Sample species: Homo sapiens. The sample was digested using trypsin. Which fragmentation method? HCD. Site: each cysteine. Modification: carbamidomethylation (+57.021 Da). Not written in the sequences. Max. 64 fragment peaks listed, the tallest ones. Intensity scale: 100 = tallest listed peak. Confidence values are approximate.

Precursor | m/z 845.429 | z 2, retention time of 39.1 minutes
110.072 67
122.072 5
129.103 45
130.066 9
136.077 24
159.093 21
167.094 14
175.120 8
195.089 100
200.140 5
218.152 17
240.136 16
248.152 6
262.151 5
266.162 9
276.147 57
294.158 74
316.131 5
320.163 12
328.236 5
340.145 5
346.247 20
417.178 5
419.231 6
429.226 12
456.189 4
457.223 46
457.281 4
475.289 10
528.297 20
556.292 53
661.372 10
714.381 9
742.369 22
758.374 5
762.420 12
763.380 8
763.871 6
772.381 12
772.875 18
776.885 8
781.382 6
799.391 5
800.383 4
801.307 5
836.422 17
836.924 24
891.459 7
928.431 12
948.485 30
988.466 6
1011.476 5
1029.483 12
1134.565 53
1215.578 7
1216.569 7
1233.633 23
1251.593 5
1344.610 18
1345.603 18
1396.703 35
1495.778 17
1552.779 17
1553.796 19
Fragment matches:
- 218.152: y(2)+
- 346.247: y(3)+
- 475.289: y(4)+
- 661.372: y(5)+
- 762.420: y(6)+
- 891.459: y(7)+
- 948.485: y(8)+
- 1134.565: y(9)+
- 1233.633: y(10)+
- 1396.703: y(11)+
- 1495.778: y(12)+
- 1552.779: y(13)+
- 195.089: b(2)+
- 294.158: b(3)+
- 457.223: b(4)+
- 556.292: b(5)+
- 742.369: b(6)+
- 799.391: b(7)+
- 928.431: b(8)+
- 1029.483: b(9)+
- 1215.578: b(10)+
- 1344.610: b(11)+
- 772.381: b(13)++
- 129.103: y(1)-H2O+
- 200.140: y(2)-H2O+
- 328.236: y(3)-H2O+
- 457.281: y(4)-H2O+
- 276.147: b(3)-H2O+
- 781.382: b(7)-H2O+
- 1011.476: b(9)-H2O+
- 763.380: b(13)-H2O++
- 763.871: b(13)-NH3++
- 167.094: a(2)+
- 266.162: a(3)+
- 429.226: a(4)+
- 528.297: a(5)+
- 714.381: a(6)+
- 836.422: precursor-H2O++
- 836.924: precursor-NH3++
- 316.131: internal WE
- 320.163: internal GVY
- 417.178: internal ETW
- 419.231: internal GVYV
- 110.072: H immonium
- 136.077: Y immonium
- 159.093: W immonium
- 1345.603: b(11)+ 13C
- 1553.796: y(13)+ 13C
Likeliest peptide: HGVYVWGETWEKAK
Assignment confidence: 99%
Intensity explained: 90%
Cleavages seen: 13 of 13
Protein's organism: Homo sapiens
Observed mass: 1688.843 Da
Residues the ladder does not order: none